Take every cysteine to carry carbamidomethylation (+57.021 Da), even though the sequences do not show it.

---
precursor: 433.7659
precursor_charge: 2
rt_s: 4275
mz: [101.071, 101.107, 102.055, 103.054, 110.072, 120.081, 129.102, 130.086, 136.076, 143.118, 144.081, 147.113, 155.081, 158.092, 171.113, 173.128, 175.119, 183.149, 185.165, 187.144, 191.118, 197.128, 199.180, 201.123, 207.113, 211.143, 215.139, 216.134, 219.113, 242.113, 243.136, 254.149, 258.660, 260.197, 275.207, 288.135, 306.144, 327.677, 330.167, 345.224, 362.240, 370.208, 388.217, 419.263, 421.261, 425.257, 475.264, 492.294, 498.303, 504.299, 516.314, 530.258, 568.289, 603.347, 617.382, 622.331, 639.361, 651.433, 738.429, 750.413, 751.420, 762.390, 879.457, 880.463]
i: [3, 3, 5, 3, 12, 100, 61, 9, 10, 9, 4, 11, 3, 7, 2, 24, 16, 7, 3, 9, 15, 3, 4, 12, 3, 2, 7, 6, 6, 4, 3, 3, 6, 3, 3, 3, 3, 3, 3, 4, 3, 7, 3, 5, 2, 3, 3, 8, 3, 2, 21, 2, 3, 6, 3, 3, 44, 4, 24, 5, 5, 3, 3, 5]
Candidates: {"KVFFGIR": 0.99}
Modified residues: none; Molecular formula: C43H67N11O8; Intensity explained: 38%; Species: Mus musculus; Measured neutral mass: 865.517 Da; Residues the ladder does not order: G5-I6
What each peak is: 175.12 y1, 345.22 y3, 492.29 y4, 639.36 y5, 738.43 y6, 158.09 y1-17, 475.26 y4-17, 622.33 y5-17, 211.14 b2-17, 504.30 b4-18, 101.11 a1, 120.08 imm F

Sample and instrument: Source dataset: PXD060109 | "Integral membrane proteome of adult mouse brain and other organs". Sample organism: Mus musculus. Sample details: genotype: wild type; material: intestine; extract: integral membrane fraction (carbonate-extracted); time: adult. The digestion used trypsin.